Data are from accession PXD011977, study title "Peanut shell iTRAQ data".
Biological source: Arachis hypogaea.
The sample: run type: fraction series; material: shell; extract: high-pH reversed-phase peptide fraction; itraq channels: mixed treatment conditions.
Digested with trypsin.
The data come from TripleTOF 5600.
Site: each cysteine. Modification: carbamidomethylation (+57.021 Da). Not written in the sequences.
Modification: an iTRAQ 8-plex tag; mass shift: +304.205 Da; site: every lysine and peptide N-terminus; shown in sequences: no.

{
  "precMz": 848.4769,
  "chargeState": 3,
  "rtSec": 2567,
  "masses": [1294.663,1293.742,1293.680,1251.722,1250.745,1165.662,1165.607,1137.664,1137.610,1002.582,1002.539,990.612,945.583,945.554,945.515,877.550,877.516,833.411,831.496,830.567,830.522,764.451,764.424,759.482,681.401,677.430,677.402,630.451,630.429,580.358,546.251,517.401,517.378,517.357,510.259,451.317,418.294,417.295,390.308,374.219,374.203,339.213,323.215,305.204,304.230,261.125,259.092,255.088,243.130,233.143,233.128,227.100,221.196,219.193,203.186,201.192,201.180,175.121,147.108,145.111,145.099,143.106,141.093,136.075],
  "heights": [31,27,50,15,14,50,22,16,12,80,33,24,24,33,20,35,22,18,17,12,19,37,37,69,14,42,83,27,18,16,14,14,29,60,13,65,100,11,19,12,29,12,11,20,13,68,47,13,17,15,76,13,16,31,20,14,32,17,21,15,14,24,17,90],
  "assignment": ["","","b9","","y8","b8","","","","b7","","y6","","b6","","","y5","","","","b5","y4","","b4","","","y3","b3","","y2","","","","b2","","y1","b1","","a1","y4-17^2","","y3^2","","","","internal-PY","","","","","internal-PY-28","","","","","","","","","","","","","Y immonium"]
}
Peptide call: IVLEADGYQPYLISPEK (prob. 99%)
Chemical formula: C104[13C]14H187N25[15N]2O34
Mass error: -2.2 ppm
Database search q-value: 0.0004
Neutral mass: 2542.409 Da
Order taken from the database: P10-Y11